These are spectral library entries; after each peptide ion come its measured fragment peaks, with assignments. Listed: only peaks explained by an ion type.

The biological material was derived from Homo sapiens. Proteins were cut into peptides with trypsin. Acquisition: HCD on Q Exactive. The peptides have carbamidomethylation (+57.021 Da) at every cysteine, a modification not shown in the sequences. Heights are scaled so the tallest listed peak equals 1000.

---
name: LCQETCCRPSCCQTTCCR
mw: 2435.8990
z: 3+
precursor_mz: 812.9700
peaks:
  175.120: 625  # y1
  317.136: 274  # y2-H2O
  335.149: 884  # y2
  495.179: 386  # y3
  596.227: 908  # y4
  697.270: 713  # y5
  823.308: 412  # y12++
  825.330: 1000  # y6
  903.323: 296  # y13++
  967.357: 267  # y7-H2O
  985.371: 755  # y7
  1082.406: 315  # y16++
  1329.472: 367  # y10
Match probability: 0.90

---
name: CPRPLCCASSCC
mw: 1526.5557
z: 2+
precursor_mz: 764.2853
peaks:
  133.043: 817  # a1
  179.048: 1000  # y1
  248.069: 247  # internal-SC
  321.069: 241  # y2-H2O
  339.079: 909  # y2
  414.192: 225  # b3
  426.110: 68  # y3
  472.699: 69  # b7++
  513.141: 58  # y4
  543.225: 50  # b9-NH3++
  624.327: 78  # b5
  784.357: 80  # b6
  987.424: 223  # a8
  1015.422: 206  # b8
  1102.456: 258  # b9
  1161.492: 225  # a10
  1189.479: 277  # b10
  1349.507: 98  # b11
Match probability: 0.99

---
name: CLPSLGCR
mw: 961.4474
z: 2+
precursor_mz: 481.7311
peaks:
  70.066: 179  # imm P
  86.097: 83  # imm L/I
  133.043: 101  # a1
  157.097: 23  # internal-PS-CO
  175.119: 50  # y1
  185.092: 38  # internal-PS
  246.127: 1000  # a2
  274.122: 99  # b2
  345.173: 177  # y6++
  392.171: 49  # y3
  505.254: 58  # y4
  592.287: 133  # y5
  671.326: 23  # y6-H2O
  672.315: 25  # y6-NH3
  689.339: 658  # y6
Match probability: 0.99